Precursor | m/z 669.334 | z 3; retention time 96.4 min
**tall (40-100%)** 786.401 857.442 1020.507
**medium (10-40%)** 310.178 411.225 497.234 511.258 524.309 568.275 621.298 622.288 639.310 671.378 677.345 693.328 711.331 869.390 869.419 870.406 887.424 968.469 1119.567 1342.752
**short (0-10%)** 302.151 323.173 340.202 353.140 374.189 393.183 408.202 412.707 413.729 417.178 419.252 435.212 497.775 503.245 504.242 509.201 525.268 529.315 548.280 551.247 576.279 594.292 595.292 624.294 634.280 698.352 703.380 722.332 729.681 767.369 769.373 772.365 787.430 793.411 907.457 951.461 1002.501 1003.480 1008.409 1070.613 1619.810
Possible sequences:
* NGPVEAAFTVYADFLTYK (very high, 99%)
Calculated monoisotopic mass: 2004.9833 Da
Ions assigned: 310.178 -> y2, 411.225 -> y3, 497.234 -> b5, 511.258 -> internal FTVY, 524.309 -> y4, 551.247 -> b6-NH3, 568.275 -> b6, 621.298 -> b7-H2O, 622.288 -> b7-NH3, 639.310 -> b7, 671.378 -> y5, 769.373 -> y6-NH3, 786.401 -> y6, 857.442 -> y7, 869.419 -> b9-H2O, 870.406 -> b9-NH3, 887.424 -> b9, 1002.501 -> y8-H2O, 1003.480 -> y8-NH3, 1020.507 -> y8, 1119.567 -> y9

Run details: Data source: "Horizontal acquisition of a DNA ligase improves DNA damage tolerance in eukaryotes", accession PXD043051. Taxonomy: Adineta vaga. Conditions of this sample: material: whole animal soluble protein extract. Enzyme: trypsin. MS used: timsTOF Pro.